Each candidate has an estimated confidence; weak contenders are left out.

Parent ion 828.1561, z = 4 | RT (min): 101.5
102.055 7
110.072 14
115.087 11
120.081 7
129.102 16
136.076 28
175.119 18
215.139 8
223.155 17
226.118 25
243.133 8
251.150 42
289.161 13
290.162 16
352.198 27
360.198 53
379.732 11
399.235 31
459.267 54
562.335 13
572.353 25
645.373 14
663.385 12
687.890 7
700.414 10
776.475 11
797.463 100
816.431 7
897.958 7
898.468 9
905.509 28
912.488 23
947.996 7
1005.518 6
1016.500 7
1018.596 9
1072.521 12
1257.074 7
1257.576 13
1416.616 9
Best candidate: HLTPITLELGGKNPC(cam)YVDDNC(cam)DPQIVANR, 99%
Theoretical neutral mass: 3308.5918 Da | Error: +1.1 ppm | Bonds covered: 19 of 28 | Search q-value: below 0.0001 | Stretches of unproven order: H1-L2, P4-I5, L7-E8, G10-N13, P14-C15, D18-N20
Labelled peaks: 102.055 imm. E; 110.072 imm. H; 136.076 imm. Y; 175.119 y1; 215.139 int. LT; 223.155 a2; 226.118 int. PQ; 243.133 int. LE; 251.150 b2; 289.161 y2; 352.198 b3; 360.198 y3; 379.732 b7-H2O++; 399.235 y7++; 459.267 y4; 562.335 b5; 572.353 y5; 645.373 b6-H2O; 663.385 b6; 687.890 b13++; 700.414 y6; 797.463 y7; 816.431 b15++; 897.958 b16++; 905.509 b8; 912.488 y8; 1018.596 b9; 1072.521 y9; 1257.074 b22++; 1257.576 b22++ isotope; 1416.616 y12

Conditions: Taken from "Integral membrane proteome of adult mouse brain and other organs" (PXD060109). The specimen is from Mus musculus. Conditions of this sample: genotype: wild type; material: lung; extract: integral membrane fraction (carbonate-extracted); time: adult. Protein digestion was performed with trypsin.